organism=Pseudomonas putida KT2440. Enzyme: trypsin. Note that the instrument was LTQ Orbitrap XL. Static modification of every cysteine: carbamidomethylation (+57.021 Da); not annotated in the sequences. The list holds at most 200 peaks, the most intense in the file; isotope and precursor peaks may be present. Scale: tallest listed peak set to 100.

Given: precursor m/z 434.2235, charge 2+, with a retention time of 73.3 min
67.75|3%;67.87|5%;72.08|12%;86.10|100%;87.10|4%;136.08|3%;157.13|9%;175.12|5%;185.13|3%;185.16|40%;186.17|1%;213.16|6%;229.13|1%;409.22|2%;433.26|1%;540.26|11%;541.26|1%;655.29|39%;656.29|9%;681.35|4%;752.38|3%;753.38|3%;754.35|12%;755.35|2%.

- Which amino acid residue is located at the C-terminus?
  Arginine, R.

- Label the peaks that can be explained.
  72.08 is imm. V, 86.10 is imm. L/I, 87.10 is imm. L/I iso1, 136.08 is imm. Y, 175.12 is y1, 185.16 is a2, 186.17 is a2 iso1, 213.16 is b2, 229.13 is y2-17, 409.22 is y3, 540.26 is y4, 541.26 is y4 iso1, 655.29 is y5, 656.29 is y5 iso1, 754.35 is y6, 755.35 is y6 iso1

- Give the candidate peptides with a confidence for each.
  IVDMYAR
Conf.: 98%